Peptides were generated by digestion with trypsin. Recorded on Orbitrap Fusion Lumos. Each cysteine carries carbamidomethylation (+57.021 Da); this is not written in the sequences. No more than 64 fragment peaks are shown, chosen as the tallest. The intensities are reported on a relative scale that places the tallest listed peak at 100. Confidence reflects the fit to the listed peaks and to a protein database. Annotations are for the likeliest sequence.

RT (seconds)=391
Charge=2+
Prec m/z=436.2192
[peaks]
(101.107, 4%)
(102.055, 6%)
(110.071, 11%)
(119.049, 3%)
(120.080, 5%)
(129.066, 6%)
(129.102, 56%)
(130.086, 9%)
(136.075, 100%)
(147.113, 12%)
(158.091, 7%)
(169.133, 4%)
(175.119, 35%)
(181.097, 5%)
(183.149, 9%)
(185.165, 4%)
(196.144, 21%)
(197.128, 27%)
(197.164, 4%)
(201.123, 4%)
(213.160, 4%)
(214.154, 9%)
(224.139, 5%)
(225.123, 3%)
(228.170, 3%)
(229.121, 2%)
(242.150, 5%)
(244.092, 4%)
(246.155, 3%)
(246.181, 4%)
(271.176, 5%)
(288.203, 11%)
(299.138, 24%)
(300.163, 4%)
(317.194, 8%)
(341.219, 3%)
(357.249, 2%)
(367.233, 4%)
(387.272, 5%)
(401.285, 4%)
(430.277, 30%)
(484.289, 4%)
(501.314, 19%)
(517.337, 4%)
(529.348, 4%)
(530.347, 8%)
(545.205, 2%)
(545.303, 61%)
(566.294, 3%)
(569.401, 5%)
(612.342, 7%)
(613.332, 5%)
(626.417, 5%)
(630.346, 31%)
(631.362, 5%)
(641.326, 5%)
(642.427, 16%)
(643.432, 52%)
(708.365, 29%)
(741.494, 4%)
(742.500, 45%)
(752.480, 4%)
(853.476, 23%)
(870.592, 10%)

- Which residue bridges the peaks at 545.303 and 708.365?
  Gap 163.062: tyrosine (Y), residue mass 163.063.

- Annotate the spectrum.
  {"136.08": "imm. Y", "158.09": "y1-NH3", "175.12": "y1", "246.16": "y2", "299.14": "a2", "300.16": "y3-NH3", "317.19": "y3", "430.28": "y4", "545.30": "y5", "708.37": "y6"}

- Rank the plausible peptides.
  YYDLAAR (99%)

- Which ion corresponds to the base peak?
  m/z 136.075 corresponds to imm. Y, i.e. the immonium ion of tyrosine.